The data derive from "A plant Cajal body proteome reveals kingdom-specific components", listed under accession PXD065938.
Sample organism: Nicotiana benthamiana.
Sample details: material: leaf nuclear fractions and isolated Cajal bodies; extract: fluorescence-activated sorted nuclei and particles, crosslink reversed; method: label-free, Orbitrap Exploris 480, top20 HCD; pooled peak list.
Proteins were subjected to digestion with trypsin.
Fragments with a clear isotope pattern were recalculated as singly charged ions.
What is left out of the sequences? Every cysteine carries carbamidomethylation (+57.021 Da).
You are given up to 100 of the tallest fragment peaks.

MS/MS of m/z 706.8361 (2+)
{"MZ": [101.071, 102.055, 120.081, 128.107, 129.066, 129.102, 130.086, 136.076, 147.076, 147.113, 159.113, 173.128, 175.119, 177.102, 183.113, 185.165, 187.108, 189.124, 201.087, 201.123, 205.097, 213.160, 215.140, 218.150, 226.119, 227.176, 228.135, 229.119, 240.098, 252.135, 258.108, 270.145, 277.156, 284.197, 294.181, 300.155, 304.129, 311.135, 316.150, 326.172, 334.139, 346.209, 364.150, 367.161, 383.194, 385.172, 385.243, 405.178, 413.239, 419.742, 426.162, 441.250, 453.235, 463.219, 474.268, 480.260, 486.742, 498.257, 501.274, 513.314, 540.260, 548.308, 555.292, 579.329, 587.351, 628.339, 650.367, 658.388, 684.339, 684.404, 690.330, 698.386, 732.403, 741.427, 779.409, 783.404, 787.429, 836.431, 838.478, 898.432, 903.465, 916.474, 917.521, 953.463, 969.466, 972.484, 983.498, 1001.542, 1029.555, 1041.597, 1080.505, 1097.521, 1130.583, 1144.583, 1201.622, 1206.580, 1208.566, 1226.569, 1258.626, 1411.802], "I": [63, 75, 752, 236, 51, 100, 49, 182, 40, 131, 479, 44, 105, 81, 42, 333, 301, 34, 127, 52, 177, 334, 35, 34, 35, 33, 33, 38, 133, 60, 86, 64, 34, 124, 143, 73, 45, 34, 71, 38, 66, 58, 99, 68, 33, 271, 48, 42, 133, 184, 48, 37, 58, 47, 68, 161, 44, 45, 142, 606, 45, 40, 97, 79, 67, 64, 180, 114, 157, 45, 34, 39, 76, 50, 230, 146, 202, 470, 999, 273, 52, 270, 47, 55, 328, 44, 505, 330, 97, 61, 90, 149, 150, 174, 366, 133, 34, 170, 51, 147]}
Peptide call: SVEQADVENFFK, very high, 99%
Molecular formula: C63H93N15O22 | Monoisotopic mass: 1411.6620 Da | Precursor mass error: -3.1 ppm | Explained intensity: 27% | Bonds covered: 10 of 11 | Peptide ends: one end was not made by the enzyme | Stretches of unproven order: S1-V2
Matched peaks: y_1 147.113 | y_2 294.181 | y_3 441.250 | y_4 555.292 | y_5 684.339 | y_6 783.404 | y_7 898.432 | y_8 969.466 | y_9 1097.521 | y_10 1226.569 | b_2 187.108 | b_3 316.150 | y_1-H2O 129.102 | y_1-NH3 130.086 | y_2-NH3 277.156 | y_9-NH3 1080.505 | y_9-H2O²⁺ 540.260 | y_10-H2O 1208.566 | a_2 159.113 | immonium Q 101.071 | immonium E 102.055 | immonium F 120.081